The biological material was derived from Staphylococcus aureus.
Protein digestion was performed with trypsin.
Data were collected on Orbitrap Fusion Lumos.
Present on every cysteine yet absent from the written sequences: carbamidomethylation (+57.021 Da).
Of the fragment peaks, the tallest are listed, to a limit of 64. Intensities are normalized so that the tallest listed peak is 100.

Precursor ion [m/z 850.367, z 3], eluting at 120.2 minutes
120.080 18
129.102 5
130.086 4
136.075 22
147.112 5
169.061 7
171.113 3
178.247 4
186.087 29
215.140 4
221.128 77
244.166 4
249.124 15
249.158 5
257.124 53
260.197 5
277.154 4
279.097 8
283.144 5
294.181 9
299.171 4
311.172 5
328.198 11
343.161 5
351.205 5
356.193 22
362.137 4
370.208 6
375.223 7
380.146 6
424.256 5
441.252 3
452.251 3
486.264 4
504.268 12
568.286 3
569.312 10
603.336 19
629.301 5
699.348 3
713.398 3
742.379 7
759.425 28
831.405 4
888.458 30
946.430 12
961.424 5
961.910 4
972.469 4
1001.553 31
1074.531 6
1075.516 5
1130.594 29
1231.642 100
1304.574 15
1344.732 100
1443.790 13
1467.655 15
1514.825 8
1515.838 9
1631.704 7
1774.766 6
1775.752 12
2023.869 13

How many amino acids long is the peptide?
20 amino acid residues.

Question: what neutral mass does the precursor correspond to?
2548.079 Da. Working: subtract the proton mass 1.00728 from the m/z, then multiply by 3.

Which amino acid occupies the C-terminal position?
K, that is, lysine.

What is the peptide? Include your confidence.
TFYDTFGSYYDDKDFDQFFK 0.99

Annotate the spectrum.
| m/z | ion |
|---|---|
| 120.080 | immonium F |
| 129.102 | y1-H2O |
| 130.086 | y1-NH3 |
| 136.075 | immonium Y |
| 147.112 | y1 |
| 221.128 | y3++ |
| 249.124 | b2 |
| 277.154 | y2-NH3 |
| 294.181 | y2 |
| 362.137 | internal-YDT-H2O |
| 380.146 | internal-YDT |
| 441.252 | y3 |
| 569.312 | y4 |
| 831.405 | y6 |
| 946.430 | y7 |
| 961.424 | y15++ |
| 1074.531 | y8 |
| 1304.574 | y10 |
| 1467.655 | y11 |
| 1774.766 | y14 |
Probably mixed in: GQAVITEIEGVVEDIK, charge 2, m/z 850.46; its peaks: b2 186.087, b3 257.124, y2 260.197, b4 356.193, y3 375.223, y4 504.268, y5 603.336, y7 759.425, y9 1001.553, y10 1130.594, y11 1231.642, y12 1344.732, y13 1443.790, y14 1514.825